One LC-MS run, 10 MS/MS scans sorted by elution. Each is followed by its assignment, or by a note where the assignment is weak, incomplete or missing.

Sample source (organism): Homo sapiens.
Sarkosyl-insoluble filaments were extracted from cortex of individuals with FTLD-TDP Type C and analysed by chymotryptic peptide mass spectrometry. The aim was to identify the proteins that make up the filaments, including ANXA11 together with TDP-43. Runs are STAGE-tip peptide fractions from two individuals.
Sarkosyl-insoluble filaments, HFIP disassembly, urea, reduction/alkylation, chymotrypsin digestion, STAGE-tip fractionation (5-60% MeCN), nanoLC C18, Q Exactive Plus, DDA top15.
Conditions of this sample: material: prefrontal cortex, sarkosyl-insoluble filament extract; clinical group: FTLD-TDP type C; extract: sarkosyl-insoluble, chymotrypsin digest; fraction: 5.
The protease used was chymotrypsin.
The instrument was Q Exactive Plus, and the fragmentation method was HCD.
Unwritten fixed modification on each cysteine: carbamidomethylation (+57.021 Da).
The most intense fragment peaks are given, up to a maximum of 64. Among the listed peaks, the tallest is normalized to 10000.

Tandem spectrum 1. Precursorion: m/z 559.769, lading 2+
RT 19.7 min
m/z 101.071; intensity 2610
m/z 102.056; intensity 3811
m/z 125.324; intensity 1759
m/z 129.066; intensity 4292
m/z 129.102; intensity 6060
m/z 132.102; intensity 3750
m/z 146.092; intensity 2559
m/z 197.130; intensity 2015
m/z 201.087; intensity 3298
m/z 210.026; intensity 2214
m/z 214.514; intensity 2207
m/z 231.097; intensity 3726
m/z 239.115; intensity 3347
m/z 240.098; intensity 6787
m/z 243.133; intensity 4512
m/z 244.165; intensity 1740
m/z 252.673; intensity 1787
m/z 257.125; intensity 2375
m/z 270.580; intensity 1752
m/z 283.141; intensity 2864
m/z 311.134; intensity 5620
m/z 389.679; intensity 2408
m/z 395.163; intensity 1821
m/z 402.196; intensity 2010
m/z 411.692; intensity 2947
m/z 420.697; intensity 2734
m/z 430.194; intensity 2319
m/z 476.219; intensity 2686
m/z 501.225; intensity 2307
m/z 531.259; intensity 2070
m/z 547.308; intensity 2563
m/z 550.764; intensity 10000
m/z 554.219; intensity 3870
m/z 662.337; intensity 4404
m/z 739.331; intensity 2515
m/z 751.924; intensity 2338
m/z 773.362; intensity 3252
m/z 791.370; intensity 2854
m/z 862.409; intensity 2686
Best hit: QQAEDGKTEL
Conf.: high
Mods: none
Protein: Autophagy-related protein 9A (ATG9A, Q7Z3C6)
Species: Homo sapiens
Ions assigned:
101.07  a(1)
102.06  E immonium
132.10  y(1)
201.09  int. AE
231.10  int. TE
239.12  b(2)-H2O
240.10  b(2)-NH3
243.13  y(2)-H2O
257.13  b(2)
311.13  b(3)-NH3
402.20  int. DGKT
420.70  b(8)-H2O^2
430.19  int. EDGK
547.31  y(5)
550.76  precursor-H2O^2
554.22  b(5)-H2O
662.34  y(6)
739.33  b(7)-H2O
773.36  y(7)-H2O
791.37  y(7)
862.41  y(8)

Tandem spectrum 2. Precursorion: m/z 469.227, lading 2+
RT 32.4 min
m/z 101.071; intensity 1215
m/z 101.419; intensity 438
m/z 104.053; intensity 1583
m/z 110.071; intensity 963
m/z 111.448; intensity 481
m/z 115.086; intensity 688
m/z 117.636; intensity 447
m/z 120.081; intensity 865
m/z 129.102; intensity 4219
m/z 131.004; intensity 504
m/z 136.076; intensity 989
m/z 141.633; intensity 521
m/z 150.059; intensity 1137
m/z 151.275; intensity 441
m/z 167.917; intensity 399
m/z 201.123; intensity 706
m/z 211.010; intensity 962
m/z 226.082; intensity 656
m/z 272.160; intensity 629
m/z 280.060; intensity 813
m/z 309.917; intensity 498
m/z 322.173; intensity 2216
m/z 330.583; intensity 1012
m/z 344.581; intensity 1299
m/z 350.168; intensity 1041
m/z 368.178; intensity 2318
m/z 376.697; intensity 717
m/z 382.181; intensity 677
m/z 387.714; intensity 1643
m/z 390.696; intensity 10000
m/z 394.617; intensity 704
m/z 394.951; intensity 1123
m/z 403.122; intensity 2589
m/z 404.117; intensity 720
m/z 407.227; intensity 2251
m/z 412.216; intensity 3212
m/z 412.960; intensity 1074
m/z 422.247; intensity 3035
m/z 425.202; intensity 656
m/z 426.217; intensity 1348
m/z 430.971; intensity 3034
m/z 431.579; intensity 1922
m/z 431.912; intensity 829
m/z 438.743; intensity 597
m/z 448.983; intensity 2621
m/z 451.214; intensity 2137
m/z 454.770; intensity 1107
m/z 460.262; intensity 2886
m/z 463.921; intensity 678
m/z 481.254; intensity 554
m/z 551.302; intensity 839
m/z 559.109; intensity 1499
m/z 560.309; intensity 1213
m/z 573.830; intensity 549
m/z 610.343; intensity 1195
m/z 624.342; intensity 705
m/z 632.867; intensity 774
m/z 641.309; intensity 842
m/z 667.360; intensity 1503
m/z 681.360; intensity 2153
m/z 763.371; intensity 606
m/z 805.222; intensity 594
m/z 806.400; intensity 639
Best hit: no peptide assigned

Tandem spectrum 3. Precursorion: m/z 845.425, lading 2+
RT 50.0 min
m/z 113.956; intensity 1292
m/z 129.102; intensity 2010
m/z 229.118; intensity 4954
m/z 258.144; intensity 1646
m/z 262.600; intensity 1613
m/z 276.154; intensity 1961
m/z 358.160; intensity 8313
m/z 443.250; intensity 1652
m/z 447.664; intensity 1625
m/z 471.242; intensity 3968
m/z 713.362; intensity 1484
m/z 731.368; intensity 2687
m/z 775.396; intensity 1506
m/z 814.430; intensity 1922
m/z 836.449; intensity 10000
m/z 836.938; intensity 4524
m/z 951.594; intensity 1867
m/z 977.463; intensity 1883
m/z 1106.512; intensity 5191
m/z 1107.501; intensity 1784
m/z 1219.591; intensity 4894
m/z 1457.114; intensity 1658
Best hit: LDELICHIGSLASVY
Conf.: fairly high
Mods: only the fixed ones
Protein: AP-2 complex subunit beta (AP2B1, P63010)
Species: Homo sapiens
Ions assigned:
229.12  b(2)
258.14  int. IGS
358.16  b(3)
443.25  a(4)
471.24  b(4)
731.37  y(13)^2
1106.51  y(10)
1219.59  y(11)

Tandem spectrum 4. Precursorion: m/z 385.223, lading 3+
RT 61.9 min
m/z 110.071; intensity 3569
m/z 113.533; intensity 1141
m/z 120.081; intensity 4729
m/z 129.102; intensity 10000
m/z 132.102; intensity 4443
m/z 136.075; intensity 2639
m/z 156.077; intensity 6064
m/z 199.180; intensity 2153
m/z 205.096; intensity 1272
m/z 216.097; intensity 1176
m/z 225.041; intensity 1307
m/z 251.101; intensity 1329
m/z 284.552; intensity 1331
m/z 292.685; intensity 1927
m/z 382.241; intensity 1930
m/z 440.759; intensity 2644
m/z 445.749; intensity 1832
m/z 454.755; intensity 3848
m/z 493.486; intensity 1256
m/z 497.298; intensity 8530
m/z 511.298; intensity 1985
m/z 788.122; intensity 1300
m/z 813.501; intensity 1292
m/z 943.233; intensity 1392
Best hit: no confident match

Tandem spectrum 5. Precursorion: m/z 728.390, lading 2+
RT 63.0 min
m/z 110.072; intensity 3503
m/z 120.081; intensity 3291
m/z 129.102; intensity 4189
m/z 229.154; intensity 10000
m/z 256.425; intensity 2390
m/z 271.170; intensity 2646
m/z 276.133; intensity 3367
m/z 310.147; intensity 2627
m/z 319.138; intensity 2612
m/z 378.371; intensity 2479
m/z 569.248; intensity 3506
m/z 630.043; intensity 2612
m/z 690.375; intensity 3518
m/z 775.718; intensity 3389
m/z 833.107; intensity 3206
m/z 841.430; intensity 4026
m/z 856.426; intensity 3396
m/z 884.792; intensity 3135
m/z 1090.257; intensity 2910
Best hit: unidentified

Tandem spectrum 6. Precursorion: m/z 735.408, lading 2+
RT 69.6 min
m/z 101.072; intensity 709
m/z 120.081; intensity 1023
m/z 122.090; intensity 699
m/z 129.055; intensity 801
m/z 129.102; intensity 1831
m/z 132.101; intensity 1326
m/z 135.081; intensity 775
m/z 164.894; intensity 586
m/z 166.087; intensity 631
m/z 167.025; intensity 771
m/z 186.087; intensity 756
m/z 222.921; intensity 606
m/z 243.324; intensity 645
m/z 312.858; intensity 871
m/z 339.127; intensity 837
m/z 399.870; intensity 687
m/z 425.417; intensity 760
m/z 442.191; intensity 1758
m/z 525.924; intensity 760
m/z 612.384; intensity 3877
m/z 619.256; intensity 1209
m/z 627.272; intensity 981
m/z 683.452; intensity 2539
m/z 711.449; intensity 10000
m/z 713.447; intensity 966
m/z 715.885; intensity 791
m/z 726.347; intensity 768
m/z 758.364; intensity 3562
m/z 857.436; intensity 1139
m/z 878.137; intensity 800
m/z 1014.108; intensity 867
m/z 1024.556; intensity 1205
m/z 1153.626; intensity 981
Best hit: no peptide assigned

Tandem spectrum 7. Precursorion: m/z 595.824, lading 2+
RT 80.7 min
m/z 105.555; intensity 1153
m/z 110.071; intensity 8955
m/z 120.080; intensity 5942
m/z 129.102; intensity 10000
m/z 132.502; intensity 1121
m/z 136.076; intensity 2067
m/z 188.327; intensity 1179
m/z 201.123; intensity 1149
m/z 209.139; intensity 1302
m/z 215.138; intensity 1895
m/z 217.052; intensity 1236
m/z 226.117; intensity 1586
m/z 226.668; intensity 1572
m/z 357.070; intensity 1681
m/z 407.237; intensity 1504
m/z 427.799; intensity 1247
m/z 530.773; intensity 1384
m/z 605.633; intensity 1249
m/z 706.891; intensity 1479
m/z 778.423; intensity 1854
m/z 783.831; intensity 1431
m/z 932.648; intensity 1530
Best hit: none found

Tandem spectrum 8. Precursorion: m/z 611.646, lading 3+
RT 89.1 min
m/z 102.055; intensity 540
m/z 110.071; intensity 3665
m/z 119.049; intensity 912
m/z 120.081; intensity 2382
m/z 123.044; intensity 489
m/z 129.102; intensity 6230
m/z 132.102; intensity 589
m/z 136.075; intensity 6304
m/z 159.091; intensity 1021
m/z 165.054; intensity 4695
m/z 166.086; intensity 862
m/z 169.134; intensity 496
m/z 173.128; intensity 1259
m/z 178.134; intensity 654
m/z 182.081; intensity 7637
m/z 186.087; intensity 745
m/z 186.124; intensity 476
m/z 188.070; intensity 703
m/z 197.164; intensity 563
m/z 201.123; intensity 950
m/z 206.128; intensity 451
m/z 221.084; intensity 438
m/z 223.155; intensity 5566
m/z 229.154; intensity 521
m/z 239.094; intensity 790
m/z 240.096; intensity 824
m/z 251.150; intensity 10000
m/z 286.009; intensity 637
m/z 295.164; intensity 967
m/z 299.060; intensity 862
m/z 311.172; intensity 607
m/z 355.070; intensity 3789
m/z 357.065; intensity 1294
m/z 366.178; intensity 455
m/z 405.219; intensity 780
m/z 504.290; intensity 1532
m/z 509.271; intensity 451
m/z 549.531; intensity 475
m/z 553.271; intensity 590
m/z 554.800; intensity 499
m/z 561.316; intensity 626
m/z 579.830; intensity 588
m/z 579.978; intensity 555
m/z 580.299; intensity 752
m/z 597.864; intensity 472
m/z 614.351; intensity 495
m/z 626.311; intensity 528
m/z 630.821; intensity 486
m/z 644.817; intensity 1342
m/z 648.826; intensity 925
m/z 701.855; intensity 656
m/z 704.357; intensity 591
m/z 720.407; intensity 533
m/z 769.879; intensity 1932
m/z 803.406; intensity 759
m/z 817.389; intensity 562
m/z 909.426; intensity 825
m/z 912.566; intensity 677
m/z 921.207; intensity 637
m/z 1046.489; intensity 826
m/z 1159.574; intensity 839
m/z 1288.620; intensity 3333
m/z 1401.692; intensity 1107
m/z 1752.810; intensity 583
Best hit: unassigned

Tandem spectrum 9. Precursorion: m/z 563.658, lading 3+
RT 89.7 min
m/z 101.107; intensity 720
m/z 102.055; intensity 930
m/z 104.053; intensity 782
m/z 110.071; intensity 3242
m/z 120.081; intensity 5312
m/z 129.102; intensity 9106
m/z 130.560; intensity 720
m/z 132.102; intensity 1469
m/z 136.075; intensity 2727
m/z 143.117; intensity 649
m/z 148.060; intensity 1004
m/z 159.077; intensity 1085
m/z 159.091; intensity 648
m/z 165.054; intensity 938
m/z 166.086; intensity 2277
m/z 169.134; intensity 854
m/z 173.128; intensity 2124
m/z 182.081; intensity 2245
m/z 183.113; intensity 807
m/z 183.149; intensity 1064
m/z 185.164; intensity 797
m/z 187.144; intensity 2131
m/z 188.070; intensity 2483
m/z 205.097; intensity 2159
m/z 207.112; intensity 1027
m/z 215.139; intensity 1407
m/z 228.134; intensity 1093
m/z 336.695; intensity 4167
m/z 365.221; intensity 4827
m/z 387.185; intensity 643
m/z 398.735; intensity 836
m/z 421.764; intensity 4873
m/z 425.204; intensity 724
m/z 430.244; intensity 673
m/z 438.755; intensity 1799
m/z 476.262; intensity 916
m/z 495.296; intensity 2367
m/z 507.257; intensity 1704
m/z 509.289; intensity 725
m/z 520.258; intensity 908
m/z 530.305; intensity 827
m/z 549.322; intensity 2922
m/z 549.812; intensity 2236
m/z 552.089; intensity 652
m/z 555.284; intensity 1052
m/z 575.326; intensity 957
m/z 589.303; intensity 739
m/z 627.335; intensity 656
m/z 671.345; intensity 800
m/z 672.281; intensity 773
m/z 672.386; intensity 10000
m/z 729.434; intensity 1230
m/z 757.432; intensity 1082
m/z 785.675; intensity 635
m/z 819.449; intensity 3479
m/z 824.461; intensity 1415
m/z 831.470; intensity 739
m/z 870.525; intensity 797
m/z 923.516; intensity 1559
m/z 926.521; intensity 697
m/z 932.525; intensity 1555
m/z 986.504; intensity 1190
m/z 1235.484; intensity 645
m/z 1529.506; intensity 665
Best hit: SRSAKAGVIFPVGRML
Conf.: fairly high
Mods: none
Ions assigned:
101.11  K immonium
104.05  M immonium
120.08  F immonium
132.10  y(1)
228.13  int. AGV
336.70  y(6)^2
476.26  y(4)
509.29  b(10)^2
530.31  b(5)
575.33  y(5)
672.39  y(6)
729.43  a(8)
757.43  b(8)
819.45  y(7)
870.53  b(9)
932.53  y(8)

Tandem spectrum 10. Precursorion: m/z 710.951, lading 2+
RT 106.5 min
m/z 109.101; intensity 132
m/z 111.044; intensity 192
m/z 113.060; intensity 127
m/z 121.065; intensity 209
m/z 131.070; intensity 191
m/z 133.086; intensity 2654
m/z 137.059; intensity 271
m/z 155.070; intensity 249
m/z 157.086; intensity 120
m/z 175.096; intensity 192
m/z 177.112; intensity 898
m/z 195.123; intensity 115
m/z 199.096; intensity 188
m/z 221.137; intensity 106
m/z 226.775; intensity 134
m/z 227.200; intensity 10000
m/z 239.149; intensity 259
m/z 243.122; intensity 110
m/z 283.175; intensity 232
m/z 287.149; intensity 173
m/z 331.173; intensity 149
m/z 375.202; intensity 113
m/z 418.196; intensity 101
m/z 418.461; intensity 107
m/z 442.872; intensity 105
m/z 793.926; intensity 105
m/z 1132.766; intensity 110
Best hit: no peptide assigned